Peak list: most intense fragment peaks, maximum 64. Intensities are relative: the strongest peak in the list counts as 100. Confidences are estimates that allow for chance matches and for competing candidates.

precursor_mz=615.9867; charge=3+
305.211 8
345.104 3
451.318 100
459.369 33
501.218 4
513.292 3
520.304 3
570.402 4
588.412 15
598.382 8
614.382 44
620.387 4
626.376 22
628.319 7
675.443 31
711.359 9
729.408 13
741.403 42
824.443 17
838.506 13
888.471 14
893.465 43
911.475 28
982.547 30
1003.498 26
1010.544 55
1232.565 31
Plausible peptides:
1. LGRWIDFDNDYK(+304.21) - 0.99
Modified residues: a TMTpro tag on K12; Molecular formula: C79[13C]7H125N19[15N]2O24; Calculated mass: 1844.9382 Da; Mass error: +0.0 ppm; Explained intensity: 51%; Bonds covered: 8 of 11; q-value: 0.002; Organism: Homo sapiens; Neutral mass: 1844.938 Da; Stretches of unproven order: L1-W4
Ion assignments: [(305.211, "intact tag"), (345.104, "internal DND"), (451.318, "y1"), (513.292, "b4"), (598.382, "a5"), (614.382, "y2"), (626.376, "b5"), (729.408, "y3"), (741.403, "b6"), (888.471, "b7"), (1003.498, "b8"), (1232.565, "b10")]

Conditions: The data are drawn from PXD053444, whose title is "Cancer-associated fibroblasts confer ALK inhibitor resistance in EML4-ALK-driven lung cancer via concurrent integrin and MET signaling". Organism of origin: Homo sapiens. Experimental condition: run type: fraction series; extract: whole proteome (no phospho-enrichment); tmt channels: vehicle (DMSO) or ALK inhibitor (AL1), monoculture or coculture with fibroblasts, 4 replicates each; fraction: 14. The protease used was trypsin. The mass spectrometer was Q Exactive.